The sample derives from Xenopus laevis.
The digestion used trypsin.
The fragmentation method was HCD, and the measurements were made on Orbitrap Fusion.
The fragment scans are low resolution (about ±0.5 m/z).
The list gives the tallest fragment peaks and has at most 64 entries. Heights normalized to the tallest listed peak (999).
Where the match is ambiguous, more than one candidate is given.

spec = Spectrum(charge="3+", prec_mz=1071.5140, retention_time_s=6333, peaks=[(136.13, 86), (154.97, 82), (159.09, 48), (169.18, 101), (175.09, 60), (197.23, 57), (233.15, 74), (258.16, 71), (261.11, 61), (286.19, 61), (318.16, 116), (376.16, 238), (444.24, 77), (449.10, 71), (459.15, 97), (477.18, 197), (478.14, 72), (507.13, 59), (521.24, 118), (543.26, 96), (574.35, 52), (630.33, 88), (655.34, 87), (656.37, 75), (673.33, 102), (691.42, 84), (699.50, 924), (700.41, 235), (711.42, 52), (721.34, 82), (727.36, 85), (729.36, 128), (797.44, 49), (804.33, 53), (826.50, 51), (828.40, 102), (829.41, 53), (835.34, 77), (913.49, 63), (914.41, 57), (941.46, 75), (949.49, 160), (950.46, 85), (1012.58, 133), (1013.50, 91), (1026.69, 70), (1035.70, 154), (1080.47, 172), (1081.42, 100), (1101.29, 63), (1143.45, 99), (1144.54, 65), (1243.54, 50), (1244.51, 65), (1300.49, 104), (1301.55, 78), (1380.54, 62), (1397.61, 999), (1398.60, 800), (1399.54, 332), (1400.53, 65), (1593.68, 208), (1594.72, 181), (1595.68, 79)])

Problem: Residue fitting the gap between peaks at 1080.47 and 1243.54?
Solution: It works out to 163.07, which fits tyrosine (Y) (residue mass 163.06).

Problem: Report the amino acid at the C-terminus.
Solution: Arginine, i.e. R.

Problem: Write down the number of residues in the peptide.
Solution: The peptide is 28 residues long.

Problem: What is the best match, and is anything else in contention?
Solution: WVDTQVVLAMPYDTPVPGYMNNTVNTMR (near certain)

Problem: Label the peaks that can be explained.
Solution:
- Y immonium, 136.13
- y1, 175.09
- a2, 258.16
- y4++, 261.11
- b2, 286.19
- y4, 521.24
- b5, 630.33
- y12++, 699.50
- b6-H2O, 711.42
- y6, 721.34
- b6, 729.36
- y14++, 797.44
- b7, 828.40
- b7 isotope, 829.41
- y7, 835.34
- a8, 913.49
- b8, 941.46
- y8, 949.49
- y8 isotope, 950.46
- b9, 1012.58
- b9 isotope, 1013.50
- y18++, 1035.70
- y9, 1080.47
- y9 isotope, 1081.42
- b10, 1143.45
- b10 isotope, 1144.54
- y10, 1243.54
- y11, 1300.49
- y11 isotope, 1301.55
- y12-NH3, 1380.54
- y12, 1397.61
- y12 isotope, 1398.60
- y14, 1593.68
- y14 isotope, 1594.72

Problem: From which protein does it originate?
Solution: Alpha-1,4 glucan phosphorylase (pygl.L, A0A974C865), residues 216 to 243 (other genes whose proteins hold it: 2).

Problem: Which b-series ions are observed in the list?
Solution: b2, b5, b6, b7, b8, b9 and b10.